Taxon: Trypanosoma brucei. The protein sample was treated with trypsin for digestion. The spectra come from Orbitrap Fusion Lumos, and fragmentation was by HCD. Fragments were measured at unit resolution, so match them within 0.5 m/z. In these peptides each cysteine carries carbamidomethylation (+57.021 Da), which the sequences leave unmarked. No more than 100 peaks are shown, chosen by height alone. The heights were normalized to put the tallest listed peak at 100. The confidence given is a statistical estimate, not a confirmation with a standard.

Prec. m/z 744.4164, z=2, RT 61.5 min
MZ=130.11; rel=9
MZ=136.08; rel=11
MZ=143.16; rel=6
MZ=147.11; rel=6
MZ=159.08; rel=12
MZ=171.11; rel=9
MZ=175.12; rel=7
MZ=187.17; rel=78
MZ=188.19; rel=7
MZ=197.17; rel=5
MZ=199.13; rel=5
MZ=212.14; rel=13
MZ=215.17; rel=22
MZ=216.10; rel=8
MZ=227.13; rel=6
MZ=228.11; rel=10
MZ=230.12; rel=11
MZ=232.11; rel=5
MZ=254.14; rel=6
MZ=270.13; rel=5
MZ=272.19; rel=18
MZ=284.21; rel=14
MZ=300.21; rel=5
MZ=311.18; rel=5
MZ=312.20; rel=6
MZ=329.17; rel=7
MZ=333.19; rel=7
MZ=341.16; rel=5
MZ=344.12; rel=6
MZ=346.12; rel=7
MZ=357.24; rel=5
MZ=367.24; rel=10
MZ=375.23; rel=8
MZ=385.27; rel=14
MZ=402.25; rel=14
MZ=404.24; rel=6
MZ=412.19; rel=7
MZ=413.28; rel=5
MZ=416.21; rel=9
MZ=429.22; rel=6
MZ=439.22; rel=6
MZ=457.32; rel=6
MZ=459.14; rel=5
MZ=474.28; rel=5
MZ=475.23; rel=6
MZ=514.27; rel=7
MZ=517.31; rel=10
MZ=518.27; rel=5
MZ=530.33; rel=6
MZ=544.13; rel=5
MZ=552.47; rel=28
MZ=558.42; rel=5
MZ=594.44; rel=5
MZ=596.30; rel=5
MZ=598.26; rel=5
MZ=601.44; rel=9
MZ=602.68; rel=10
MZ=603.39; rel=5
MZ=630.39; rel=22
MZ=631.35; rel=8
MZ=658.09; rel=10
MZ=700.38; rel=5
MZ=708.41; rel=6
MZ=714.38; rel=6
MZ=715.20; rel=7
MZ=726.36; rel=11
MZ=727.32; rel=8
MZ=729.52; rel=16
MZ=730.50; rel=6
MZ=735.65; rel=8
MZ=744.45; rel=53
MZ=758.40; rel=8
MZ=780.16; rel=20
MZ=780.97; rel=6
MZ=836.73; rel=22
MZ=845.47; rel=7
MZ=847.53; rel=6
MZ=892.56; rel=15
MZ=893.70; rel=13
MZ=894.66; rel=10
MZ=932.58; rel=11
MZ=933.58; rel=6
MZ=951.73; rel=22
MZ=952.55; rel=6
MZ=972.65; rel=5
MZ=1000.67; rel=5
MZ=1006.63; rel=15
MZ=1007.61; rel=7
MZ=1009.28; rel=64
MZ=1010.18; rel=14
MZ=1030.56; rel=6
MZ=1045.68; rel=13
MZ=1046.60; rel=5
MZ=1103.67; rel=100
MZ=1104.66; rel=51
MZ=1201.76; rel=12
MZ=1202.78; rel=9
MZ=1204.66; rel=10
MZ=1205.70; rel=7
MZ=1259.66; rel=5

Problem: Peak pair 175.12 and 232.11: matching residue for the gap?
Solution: The spacing of 56.99 matches glycine (G), whose residue mass is 57.02.

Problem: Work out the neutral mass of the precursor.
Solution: Taking the proton mass 1.00728 off the m/z and then multiplying by 2 gives 1486.818 Da.

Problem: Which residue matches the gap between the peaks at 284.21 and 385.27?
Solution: The separation is 101.06, consistent with threonine (T) at residue mass 101.05.

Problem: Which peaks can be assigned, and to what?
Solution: 175.12: y1 +R, 232.11: y2 +G, 402.25: y4 +AV, 517.31: y5 +D, 630.39: y6 +L, 729.52: y7 +V, 892.56: y8 +Y, 1006.63: y9 +N, 1103.67: y10 +P, 552.47: y10++, 1204.66: y11 +T, 171.11: b2 +LG, 284.21: b3 +L, 385.27: b4 +T, 596.30: b6 +PN, 215.17: y2-NH3, 367.24: b4-H2O, 143.16: a2, 357.24: a4, 735.65: prec-H2O++, 136.08: imm. Y, 631.35: y6 iso1, 730.50: y7 iso1, 1007.61: y9 iso1, 1104.66: y10 iso1, 1205.70: y11 iso1

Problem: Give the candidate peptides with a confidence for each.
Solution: LGLTPNYVLDAVGR (confidence 0.99)

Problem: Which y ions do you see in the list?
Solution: y1, y2, y4, y5, y6, y7, y8, y9, y10 and y11.